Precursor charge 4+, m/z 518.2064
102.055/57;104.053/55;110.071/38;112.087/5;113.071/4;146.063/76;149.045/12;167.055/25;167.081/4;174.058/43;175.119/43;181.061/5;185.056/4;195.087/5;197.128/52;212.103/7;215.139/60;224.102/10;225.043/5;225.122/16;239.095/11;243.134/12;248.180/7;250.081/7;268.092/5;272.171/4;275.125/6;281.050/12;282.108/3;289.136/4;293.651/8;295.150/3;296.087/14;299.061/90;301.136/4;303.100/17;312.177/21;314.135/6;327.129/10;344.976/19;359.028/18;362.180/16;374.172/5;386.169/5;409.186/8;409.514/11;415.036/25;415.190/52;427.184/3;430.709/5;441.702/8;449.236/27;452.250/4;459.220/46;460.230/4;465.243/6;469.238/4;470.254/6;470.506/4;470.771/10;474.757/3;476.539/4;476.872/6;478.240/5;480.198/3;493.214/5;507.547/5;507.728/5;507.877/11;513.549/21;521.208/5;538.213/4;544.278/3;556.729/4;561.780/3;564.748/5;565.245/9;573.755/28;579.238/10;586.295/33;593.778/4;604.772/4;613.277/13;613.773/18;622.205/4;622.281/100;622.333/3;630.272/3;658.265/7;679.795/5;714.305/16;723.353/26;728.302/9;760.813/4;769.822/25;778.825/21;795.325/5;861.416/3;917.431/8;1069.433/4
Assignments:
- immonium E, 102.055
- immonium M, 104.053
- immonium H, 110.071
- immonium R-NH3, 112.087
- a1+, 146.063
- b1+, 174.058
- y1+, 175.119
- int(GH), 195.087
- int(PN), 212.103
- int(EI-CO), 215.139
- y3++, 225.122
- int(EI), 243.134
- int(HH), 275.125
- y4++, 293.651
- y2-NH3+, 295.150
- b2+, 303.100
- y2+, 312.177
- int(DPN), 327.129
- y5++, 362.180
- y10+++, 415.190
- y6++, 430.709
- y3+, 449.236
- y7++, 459.220
- y8-H2O++, 507.728
- int(PNDGH), 521.208
- y9-H2O++, 564.748
- y9-NH3++, 565.245
- y9++, 573.755
- y4+, 586.295
- y10-H2O++, 613.277
- y10-NH3++, 613.773
- y10++, 622.281
- int(PNDGHH), 658.265
- y11++, 679.795
- y12-H3PO4++, 714.305
- y5+, 723.353
- y13-H3PO4++, 778.825
- y7+, 917.431
Candidate: [Acetyl]-MEIES[Phospho]DPNDGHHHHHR [very high, 99%]
Theoretical neutral mass: 2068.7959 Da
Matched intensity: 61%

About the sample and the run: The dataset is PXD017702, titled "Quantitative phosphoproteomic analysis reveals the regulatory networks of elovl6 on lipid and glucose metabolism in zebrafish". The sample material stems from Danio rerio. Sample conditions: material: liver; extract: IMAC phosphopeptide enrichment; tmt mix: wild type and elovl6 knockout livers. Proteins were subjected to digestion with trypsin. MS2 spectra: HCD, acquired on Q Exactive Plus.